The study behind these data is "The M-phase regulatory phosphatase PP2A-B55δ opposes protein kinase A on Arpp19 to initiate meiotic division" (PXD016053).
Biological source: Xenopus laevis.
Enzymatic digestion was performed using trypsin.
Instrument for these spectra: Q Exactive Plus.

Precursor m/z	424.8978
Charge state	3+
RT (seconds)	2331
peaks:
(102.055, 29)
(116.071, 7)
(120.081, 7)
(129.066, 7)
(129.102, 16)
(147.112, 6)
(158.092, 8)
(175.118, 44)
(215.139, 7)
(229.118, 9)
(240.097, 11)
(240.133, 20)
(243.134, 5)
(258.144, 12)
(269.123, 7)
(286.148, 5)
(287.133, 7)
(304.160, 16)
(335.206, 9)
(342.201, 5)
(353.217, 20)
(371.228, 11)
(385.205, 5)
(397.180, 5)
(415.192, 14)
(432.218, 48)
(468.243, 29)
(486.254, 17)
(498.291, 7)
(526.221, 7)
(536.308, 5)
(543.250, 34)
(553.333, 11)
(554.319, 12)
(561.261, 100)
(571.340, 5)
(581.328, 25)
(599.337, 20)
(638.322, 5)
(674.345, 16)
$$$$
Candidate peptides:
#1 EKLDILEQER: 0.99
Modifications: none | Bonds covered: 8 of 9 | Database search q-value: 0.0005 | Measured neutral mass: 1271.672 Da | Order not fixed by the main ion series: E1-K2
Ions assigned:
| m/z | ion |
|---|---|
| 102.055 | a1 |
| 158.092 | y1-NH3 |
| 175.118 | y1 |
| 215.139 | internal LE-CO |
| 229.118 | internal LD |
| 240.133 | b2-H2O |
| 243.134 | internal LE |
| 258.144 | b2 |
| 286.148 | y2-H2O |
| 287.133 | y2-NH3 |
| 304.160 | y2 |
| 342.201 | internal LDI |
| 353.217 | b3-H2O |
| 371.228 | b3 |
| 415.192 | y3-NH3 |
| 432.218 | y3 |
| 468.243 | b4-H2O |
| 486.254 | b4 |
| 543.250 | y4-H2O |
| 561.261 | y4 |
| 571.340 | a5 |
| 581.328 | b5-H2O |
| 599.337 | b5 |
| 674.345 | y5 |